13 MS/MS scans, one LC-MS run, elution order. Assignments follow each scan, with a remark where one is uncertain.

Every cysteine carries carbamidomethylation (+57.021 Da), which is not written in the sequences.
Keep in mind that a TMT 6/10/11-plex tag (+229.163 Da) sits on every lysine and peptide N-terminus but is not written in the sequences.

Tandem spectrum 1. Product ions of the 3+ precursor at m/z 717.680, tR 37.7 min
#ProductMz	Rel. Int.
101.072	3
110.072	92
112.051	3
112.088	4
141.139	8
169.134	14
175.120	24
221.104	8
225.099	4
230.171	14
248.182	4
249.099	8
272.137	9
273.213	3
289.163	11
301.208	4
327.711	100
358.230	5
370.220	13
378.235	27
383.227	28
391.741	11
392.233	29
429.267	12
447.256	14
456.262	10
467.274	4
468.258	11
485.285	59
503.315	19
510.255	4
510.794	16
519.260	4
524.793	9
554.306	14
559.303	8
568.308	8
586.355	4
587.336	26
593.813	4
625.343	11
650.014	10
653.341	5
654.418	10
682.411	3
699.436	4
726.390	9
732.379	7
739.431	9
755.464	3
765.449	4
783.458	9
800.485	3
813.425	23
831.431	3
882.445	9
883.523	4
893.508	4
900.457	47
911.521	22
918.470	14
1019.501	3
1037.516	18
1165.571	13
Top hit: LNQPGS[+79.9663]IVDEGEHSFGR 25%; LNQPGSIVDEGEHS[+79.9663]FGR 25%; something unlisted 50%
The doubt is over which residue is modified.
Neutral mass: 2150.018 Da
Peak labels for the leading candidate: 110.072 -> immonium H, 175.120 -> y1, 230.171 -> tag ion, 654.418 -> a4, 739.431 -> b5, 112.088 -> immonium R-NH3, 101.072 -> immonium Q, 682.411 -> b4, 1019.501 -> b7

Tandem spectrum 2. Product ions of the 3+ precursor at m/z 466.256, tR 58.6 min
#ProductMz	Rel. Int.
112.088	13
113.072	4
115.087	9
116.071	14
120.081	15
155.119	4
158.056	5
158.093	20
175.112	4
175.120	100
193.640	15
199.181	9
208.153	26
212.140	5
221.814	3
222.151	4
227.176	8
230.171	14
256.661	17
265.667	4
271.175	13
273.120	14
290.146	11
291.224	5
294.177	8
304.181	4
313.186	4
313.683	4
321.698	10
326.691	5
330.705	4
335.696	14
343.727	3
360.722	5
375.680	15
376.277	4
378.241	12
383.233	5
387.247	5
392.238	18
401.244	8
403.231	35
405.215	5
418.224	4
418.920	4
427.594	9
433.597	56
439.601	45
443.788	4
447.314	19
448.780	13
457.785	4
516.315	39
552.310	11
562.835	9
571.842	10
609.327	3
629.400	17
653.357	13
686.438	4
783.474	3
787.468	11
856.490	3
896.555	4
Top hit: RGS[+79.9663]GTLLLDR 70%; RGSGT[+79.9663]LLLDR 30%
The doubt is over which residue is modified.
From protein: Ankyrin repeat domain-containing protein 34C (Ankrd34c, Q8BLB8)
Neutral mass: 1395.746 Da
Peak labels for the leading candidate: 175.120 -> y1, 433.597 -> prec-H3PO4³⁺, 516.315 -> y4, 403.231 -> y3, 158.093 -> y1-NH3, 392.238 -> b6-H3PO4²⁺, 256.661 -> b3-H3PO4²⁺, 629.400 -> y5, 375.680 -> b5-H2O²⁺, 193.640 -> b1²⁺, 335.696 -> b5-H3PO4²⁺, 273.120 -> y2-NH3, 230.171 -> tag ion, 112.088 -> immonium R-NH3, 448.780 -> b7-H3PO4²⁺, 787.468 -> y7, 290.146 -> y2, 562.835 -> b9-H3PO4²⁺, 199.181 -> internal LL-CO, 227.176 -> internal LL, 896.555 -> b7-H3PO4, 222.151 -> b2²⁺, 783.474 -> b6-H3PO4, 856.490 -> y8-H3PO4

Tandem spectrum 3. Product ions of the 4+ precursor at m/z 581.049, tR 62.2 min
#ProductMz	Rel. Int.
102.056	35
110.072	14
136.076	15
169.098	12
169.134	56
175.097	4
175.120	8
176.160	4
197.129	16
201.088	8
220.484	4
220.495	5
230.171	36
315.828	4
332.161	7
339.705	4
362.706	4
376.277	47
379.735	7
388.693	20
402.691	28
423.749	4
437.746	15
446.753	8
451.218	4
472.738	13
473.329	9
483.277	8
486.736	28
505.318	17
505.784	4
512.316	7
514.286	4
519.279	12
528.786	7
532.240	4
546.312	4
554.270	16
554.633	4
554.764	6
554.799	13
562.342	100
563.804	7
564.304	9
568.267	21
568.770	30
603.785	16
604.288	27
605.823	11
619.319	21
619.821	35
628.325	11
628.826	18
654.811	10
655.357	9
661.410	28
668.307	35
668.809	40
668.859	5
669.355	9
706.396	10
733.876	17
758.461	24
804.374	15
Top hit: RGS[+79.9663]GHPAYAEVEPVGEK 99%
Chemical formula: C93[13C]8H160N25[15N]2O33P
From protein: Plexin domain-containing protein 2 (Plxdc2, Q9DC11)
Neutral mass: 2320.167 Da
Peak labels: 562.342 -> y3, 169.134 -> internal PV-CO, 376.277 -> y1, 668.809 -> b10²⁺ iso1, 230.171 -> tag ion, 102.056 -> immonium E, 668.307 -> b10²⁺, 402.691 -> b5²⁺, 486.736 -> b7²⁺, 661.410 -> y4, 758.461 -> y5, 568.267 -> b8²⁺, 619.319 -> b10-H3PO4²⁺, 505.318 -> y2, 197.129 -> internal PV, 603.785 -> b9²⁺, 437.746 -> b7-H3PO4²⁺, 804.374 -> b5, 136.076 -> immonium Y, 110.072 -> immonium H, 554.799 -> b9-H3PO4²⁺, 519.279 -> b8-H3PO4²⁺, 169.098 -> internal PA, 706.396 -> b5-H3PO4, 201.088 -> internal AE, 379.735 -> y5²⁺, 332.161 -> internal PAY, 512.316 -> b3-H3PO4, 668.859 -> b11-H3PO4²⁺, 532.240 -> internal PAYAE, 451.218 -> b6²⁺

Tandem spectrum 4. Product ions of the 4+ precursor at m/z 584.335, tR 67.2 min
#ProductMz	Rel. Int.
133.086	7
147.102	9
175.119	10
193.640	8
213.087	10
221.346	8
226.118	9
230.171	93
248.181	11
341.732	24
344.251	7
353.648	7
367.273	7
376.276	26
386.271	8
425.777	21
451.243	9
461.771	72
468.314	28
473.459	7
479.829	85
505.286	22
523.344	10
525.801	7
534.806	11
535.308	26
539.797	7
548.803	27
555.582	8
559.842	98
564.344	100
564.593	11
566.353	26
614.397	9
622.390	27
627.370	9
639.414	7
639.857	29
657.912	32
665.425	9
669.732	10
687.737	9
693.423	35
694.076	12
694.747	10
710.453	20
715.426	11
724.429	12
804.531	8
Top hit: RVPGAPDSSLS[+79.9663]PQKK 70%; RVPGAPDSS[+79.9663]LSPQKK 25%
The doubt is over which residue is modified.
From protein: S-adenosyl-L-methionine-dependent tRNA 4-demethylwyosine synthase TYW1 (Tyw1, Q8BJM7)
Neutral mass: 2333.311 Da
Peak labels for the leading candidate: 559.842 -> prec-H3PO4⁴⁺, 230.171 -> tag ion, 479.829 -> y4²⁺, 461.771 -> b7²⁺, 693.423 -> b5-NH3, 657.912 -> y8-H3PO4²⁺, 639.857 -> b11-H3PO4²⁺, 468.314 -> b2-NH3, 548.803 -> b9²⁺, 622.390 -> b4-NH3, 376.276 -> y1, 505.286 -> b8²⁺, 710.453 -> b5, 715.426 -> y9-H3PO4²⁺, 213.087 -> internal PD, 614.397 -> y7-H3PO4²⁺, 226.118 -> internal PQ, 193.640 -> b1²⁺, 386.271 -> b1, 539.797 -> b9-H2O²⁺, 639.414 -> b4, 367.273 -> y2²⁺

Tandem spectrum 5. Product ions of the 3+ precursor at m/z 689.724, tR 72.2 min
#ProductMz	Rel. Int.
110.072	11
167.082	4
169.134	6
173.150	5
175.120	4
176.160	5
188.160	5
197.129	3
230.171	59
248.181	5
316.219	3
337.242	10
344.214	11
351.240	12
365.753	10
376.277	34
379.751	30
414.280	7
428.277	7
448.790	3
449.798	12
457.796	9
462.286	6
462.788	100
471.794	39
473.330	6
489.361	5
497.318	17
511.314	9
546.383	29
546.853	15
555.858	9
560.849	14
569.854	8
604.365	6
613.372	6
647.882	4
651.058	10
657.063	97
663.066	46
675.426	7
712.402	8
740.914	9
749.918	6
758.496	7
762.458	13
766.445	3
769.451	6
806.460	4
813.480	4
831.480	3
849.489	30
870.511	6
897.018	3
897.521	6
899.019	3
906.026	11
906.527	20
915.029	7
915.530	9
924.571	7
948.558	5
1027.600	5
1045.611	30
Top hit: NKGPS[+79.9663]PVSSEGIK 99%
Chemical formula: C79[13C]12H155N19[15N]3O29P
From protein: Solute carrier family 12 member 5 (Slc12a5, Q91V14)
Neutral mass: 2066.150 Da
Peak labels: 462.788 -> b5-H3PO4²⁺, 657.063 -> prec-H3PO4³⁺, 230.171 -> tag ion, 376.277 -> y1, 849.489 -> y6, 1045.611 -> y8, 379.751 -> b3²⁺, 546.383 -> y3, 560.849 -> b7-H3PO4²⁺, 762.458 -> y5, 351.240 -> b2²⁺, 344.214 -> b1, 511.314 -> b6-H3PO4²⁺, 740.914 -> b11-H3PO4²⁺, 712.402 -> b10-H3PO4²⁺, 428.277 -> b4²⁺, 675.426 -> y4, 924.571 -> b5-H3PO4, 758.496 -> b3, 169.134 -> internal PV-CO, 604.365 -> b8-H3PO4²⁺, 948.558 -> y7, 489.361 -> y2, 1027.600 -> y8-H2O, 647.882 -> b9-H3PO4²⁺, 813.480 -> y12-H3PO4²⁺, 316.219 -> a1, 197.129 -> internal PV, 831.480 -> y6-H2O

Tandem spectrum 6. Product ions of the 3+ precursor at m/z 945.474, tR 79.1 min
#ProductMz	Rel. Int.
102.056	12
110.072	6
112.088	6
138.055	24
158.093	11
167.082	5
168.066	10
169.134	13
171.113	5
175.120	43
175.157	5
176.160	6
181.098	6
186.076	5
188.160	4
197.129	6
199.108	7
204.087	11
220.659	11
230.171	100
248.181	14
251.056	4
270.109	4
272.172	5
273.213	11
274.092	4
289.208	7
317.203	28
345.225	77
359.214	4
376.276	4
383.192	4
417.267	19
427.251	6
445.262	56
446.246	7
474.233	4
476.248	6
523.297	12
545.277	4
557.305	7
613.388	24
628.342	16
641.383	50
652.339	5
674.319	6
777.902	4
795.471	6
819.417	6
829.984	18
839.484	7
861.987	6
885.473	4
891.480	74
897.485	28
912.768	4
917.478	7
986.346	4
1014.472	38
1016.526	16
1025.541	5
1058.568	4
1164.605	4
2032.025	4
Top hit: SQPVPTPVM[+15.9949]NKS[+79.9663]PCEAPDGLR 98%
Chemical formula: C112[13C]8H199N30[15N]2O40PS2
From protein: Glutamate-rich protein 5 (Erich5, Q8K0S2)
Neutral mass: 2833.400 Da
Peak labels: 230.171 -> tag ion, 345.225 -> y3, 445.262 -> b2, 641.383 -> b4, 175.120 -> y1, 1014.472 -> y9, 317.203 -> b1, 613.388 -> a4, 417.267 -> a2, 628.342 -> y6, 169.134 -> internal PV-CO, 102.056 -> immonium E, 158.093 -> y1-NH3, 839.484 -> b6, 289.208 -> a1, 199.108 -> internal PT, 557.305 -> y5, 181.098 -> internal PT-H2O, 861.987 -> b12-H3PO4²⁺, 112.088 -> immonium R-NH3, 427.251 -> b2-H2O, 197.129 -> internal PV, 171.113 -> internal GL, 383.192 -> internal PDGL, 270.109 -> internal PDG, 777.902 -> y12-H3PO4²⁺

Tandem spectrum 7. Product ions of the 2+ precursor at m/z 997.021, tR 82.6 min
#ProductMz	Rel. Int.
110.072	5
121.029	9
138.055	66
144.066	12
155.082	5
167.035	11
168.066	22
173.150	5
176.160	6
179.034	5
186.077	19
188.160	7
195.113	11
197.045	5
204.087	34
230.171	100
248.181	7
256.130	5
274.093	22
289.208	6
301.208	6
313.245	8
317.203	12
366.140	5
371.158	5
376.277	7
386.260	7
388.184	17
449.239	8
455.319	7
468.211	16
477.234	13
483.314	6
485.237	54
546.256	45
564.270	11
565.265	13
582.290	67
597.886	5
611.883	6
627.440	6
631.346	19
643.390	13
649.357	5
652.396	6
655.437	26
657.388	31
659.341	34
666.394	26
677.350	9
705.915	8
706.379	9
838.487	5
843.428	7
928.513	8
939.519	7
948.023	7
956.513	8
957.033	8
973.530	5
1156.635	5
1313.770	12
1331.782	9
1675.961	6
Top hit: SCSIPS[+79.9663]IKPPPGTN 95%
Chemical formula: C78[13C]8H144N19[15N]2O28PS
From protein: Keratin-like protein KRT222 (Krt222, Q8CCX5)
Neutral mass: 1992.027 Da
Peak labels: 230.171 -> tag ion, 582.290 -> y6, 485.237 -> y5, 546.256 -> b3-H2O, 659.341 -> b4-H2O, 657.388 -> b8-H3PO4²⁺, 666.394 -> y11-H3PO4²⁺, 388.184 -> y4, 468.211 -> y5-NH3, 477.234 -> b2, 565.265 -> y6-NH3, 1313.770 -> b8-H3PO4, 317.203 -> b1, 564.270 -> b3, 195.113 -> internal PP, 677.350 -> b4, 1331.782 -> y11-H3PO4, 706.379 -> b8²⁺, 956.513 -> b7-H3PO4, 449.239 -> a2, 705.915 -> b9-H3PO4²⁺, 455.319 -> internal KP, 948.023 -> prec-H3PO4²⁺, 843.428 -> b6-H3PO4, 289.208 -> a1, 371.158 -> y4-NH3, 256.130 -> internal PGT, 155.082 -> internal PG, 649.357 -> a4

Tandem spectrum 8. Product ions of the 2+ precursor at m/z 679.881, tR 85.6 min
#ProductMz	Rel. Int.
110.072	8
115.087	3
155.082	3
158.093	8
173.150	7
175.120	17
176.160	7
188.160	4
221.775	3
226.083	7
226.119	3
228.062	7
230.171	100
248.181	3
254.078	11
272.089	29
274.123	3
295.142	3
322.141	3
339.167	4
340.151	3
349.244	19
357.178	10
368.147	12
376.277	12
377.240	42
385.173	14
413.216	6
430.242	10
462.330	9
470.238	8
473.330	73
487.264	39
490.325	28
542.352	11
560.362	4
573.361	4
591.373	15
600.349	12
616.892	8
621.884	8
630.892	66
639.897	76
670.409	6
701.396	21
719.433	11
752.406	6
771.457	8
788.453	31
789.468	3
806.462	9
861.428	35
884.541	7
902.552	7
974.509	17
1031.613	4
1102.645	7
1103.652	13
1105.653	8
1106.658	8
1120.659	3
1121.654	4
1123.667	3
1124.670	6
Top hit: FLTQS[+79.9663]PK 99%
Chemical formula: C54[13C]8H102N11[15N]2O18P
From protein: Lysosomal-trafficking regulator (Lyst, P97412)
Neutral mass: 1357.747 Da
Peak labels: 230.171 -> tag ion, 473.330 -> y2, 630.892 -> prec-H3PO4²⁺, 377.240 -> b1, 788.453 -> b5-H3PO4, 490.325 -> b2, 349.244 -> a1, 591.373 -> b3, 376.277 -> y1, 542.352 -> y3-H3PO4, 719.433 -> b4, 462.330 -> a2, 771.457 -> y5-H3PO4, 884.541 -> y6-H3PO4, 670.409 -> y4-H3PO4, 573.361 -> b3-H2O

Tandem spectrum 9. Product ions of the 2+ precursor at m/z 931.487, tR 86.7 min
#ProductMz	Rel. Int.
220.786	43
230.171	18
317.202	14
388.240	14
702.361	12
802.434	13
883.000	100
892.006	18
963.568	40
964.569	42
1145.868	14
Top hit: SAS[+79.9663]TSGVPPPSVTPLR 30%; SASTS[+79.9663]GVPPPSVTPLR 30%; SAST[+79.9663]SGVPPPSVTPLR 25%
The doubt is over which residue is modified.
From protein: Neuronal tyrosine-phosphorylated phosphoinositide-3-kinase adapter 2 (Nyap2, Q8BM65)
Neutral mass: 1860.959 Da
Peak labels for the leading candidate: 964.569 -> y9 iso1, 963.568 -> y9, 230.171 -> tag ion, 317.202 -> b1, 388.240 -> b2, 702.361 -> b6-H3PO4

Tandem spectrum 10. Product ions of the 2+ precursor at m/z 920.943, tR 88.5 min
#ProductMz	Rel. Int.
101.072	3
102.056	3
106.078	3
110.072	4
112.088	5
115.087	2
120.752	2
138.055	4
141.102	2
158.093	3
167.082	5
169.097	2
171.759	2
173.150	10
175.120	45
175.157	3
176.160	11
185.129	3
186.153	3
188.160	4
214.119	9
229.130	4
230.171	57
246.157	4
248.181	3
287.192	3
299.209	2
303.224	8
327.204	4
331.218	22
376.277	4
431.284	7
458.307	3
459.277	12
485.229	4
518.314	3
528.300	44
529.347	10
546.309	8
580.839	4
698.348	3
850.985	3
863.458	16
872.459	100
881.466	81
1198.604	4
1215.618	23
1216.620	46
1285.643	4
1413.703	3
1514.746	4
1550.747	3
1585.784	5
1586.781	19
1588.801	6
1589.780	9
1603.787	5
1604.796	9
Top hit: TQS[+79.9663]PGGCSVEAVLAR 98%
Chemical formula: C70[13C]4H127N21[15N]O28PS
From protein: Protein HEXIM2 (Hexim2, Q3TVI4)
Neutral mass: 1839.871 Da
Peak labels: 230.171 -> tag ion, 175.120 -> y1, 528.300 -> b3-H3PO4, 1215.618 -> y12, 331.218 -> b1, 459.277 -> b2, 529.347 -> y5, 303.224 -> a1, 431.284 -> a2, 112.088 -> immonium R-NH3, 246.157 -> y2, 229.130 -> y2-NH3, 158.093 -> y1-NH3, 102.056 -> immonium E, 101.072 -> immonium Q, 458.307 -> y4

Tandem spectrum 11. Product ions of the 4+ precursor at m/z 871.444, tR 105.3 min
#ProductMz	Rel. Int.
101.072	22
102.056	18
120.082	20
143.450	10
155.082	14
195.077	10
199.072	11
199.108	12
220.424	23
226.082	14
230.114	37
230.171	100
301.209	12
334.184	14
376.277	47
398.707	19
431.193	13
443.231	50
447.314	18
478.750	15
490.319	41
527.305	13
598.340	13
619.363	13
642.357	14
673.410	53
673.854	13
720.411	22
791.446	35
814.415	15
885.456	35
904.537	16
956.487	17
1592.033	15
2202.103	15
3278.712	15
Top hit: APEASEAAATQAS[+79.9663]PTTQLSETQVLATENK 45%; APEASEAAAT[+79.9663]QASPTTQLSETQVLATENK 20%; APEASEAAATQASPTTQLS[+79.9663]ETQVLATENK 10%; APEASEAAATQASPTTQLSET[+79.9663]QVLATENK 5%; something unlisted 20%
The doubt is over which residue is modified.
Neutral mass: 3481.747 Da
Peak labels for the leading candidate: 230.171 -> tag ion, 376.277 -> y1, 490.319 -> y2, 885.456 -> b7, 791.446 -> y5, 101.072 -> immonium Q, 720.411 -> y4, 102.056 -> immonium E, 956.487 -> b8, 904.537 -> y6, 814.415 -> b6, 619.363 -> y3, 598.340 -> b4, 527.305 -> b3, 301.209 -> b1

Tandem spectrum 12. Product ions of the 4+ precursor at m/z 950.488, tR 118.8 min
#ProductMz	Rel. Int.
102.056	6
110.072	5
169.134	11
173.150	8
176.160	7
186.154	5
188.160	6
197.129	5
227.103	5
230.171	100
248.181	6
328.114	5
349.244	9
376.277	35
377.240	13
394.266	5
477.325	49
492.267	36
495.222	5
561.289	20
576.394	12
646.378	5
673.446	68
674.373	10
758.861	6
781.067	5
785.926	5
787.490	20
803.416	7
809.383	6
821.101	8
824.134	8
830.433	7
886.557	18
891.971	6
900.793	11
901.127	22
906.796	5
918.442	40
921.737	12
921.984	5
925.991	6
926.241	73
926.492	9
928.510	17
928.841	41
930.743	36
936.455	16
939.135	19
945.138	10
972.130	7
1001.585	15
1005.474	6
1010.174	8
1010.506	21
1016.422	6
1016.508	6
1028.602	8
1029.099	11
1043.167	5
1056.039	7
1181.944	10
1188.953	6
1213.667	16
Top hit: FDS[+79.9663]LEDSPEEREPLQKFPDDVNPVTK 98%
Chemical formula: C157[13C]12H264N36[15N]3O57P
From protein: Succinate dehydrogenase assembly factor 4, mitochondrial (Sdhaf4, Q8BTE0)
Neutral mass: 3797.923 Da
Peak labels: 230.171 -> tag ion, 673.446 -> y4, 477.325 -> y2, 928.841 -> y20³⁺ iso1, 918.442 -> b6-H3PO4, 492.267 -> b2, 376.277 -> y1, 787.490 -> y5, 561.289 -> b3-H3PO4, 886.557 -> y6, 928.510 -> y20³⁺, 1213.667 -> y9, 1001.585 -> y7, 377.240 -> b1, 576.394 -> y3, 1029.099 -> y14²⁺ iso1, 169.134 -> internal PV-CO, 674.373 -> b4-H3PO4, 349.244 -> a1, 1028.602 -> y14²⁺, 824.134 -> y17³⁺, 803.416 -> b5-H3PO4, 1005.474 -> b7-H3PO4, 1016.422 -> b6, 758.861 -> b11-H3PO4²⁺, 925.991 -> prec-H3PO4⁴⁺, 102.056 -> immonium E, 197.129 -> internal PV, 227.103 -> internal PE, 328.114 -> internal PDD, 785.926 -> y23⁴⁺

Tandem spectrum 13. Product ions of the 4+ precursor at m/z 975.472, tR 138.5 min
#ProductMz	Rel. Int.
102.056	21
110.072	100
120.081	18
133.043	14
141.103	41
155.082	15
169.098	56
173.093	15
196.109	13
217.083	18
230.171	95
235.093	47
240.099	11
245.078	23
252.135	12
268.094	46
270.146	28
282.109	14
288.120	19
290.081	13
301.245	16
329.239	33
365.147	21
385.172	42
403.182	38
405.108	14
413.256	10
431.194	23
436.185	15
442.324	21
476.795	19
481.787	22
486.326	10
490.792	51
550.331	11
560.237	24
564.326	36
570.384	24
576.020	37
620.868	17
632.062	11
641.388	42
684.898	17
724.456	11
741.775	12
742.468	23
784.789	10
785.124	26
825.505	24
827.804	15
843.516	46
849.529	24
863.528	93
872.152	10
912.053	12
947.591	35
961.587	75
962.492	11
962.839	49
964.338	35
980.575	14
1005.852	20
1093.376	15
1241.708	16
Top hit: VIQATTHFLQKPVPGFEECEDEVTS[+79.9663]DPATD 55%; VIQATTHFLQKPVPGFEECEDEVT[+79.9663]SDPATD 40%
The doubt is over which residue is modified.
From protein: Protein farnesyltransferase subunit beta (Fntb, Q8K2I1)
Neutral mass: 3897.859 Da
Peak labels for the leading candidate: 110.072 -> immonium H, 230.171 -> tag ion, 863.528 -> b11²⁺, 961.587 -> b13²⁺, 169.098 -> internal PA, 490.792 -> b7²⁺, 235.093 -> y2, 843.516 -> b6, 385.172 -> y4-H2O, 641.388 -> b13³⁺, 141.103 -> internal PA-CO, 403.182 -> y4, 576.020 -> b11³⁺, 564.326 -> b8²⁺, 329.239 -> b1, 270.146 -> internal PAT, 785.124 -> b17³⁺ iso1, 825.505 -> b6-H2O, 570.384 -> b3, 560.237 -> internal PGFEE, 742.468 -> b5, 431.194 -> internal PGFE, 245.078 -> internal ED, 481.787 -> b7-H2O²⁺, 442.324 -> b2, 102.056 -> immonium E, 288.120 -> y3-H2O, 217.083 -> y2-H2O, 120.081 -> immonium F, 620.868 -> b9²⁺, 684.898 -> b10²⁺, 301.245 -> a1, 173.093 -> internal AT, 155.082 -> internal PG, 827.804 -> b18³⁺, 133.043 -> immonium C(cam), 405.108 -> internal CED, 980.575 -> b7, 290.081 -> internal EC, 252.135 -> internal PAT-H2O, 912.053 -> b12²⁺, 741.775 -> b16³⁺, 724.456 -> b5-H2O, 784.789 -> b17³⁺, 486.326 -> internal QK

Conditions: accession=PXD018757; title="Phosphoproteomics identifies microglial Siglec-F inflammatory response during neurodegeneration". Sample organism: Mus musculus. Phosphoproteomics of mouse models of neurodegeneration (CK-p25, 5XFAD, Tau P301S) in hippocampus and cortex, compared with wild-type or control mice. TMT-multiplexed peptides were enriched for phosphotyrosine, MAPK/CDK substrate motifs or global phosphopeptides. Conditions of this sample: method: TMT labelled, phosphopeptide enrichment, LC-MS/MS. The protease used was trypsin. MS/MS fragmentation: HCD.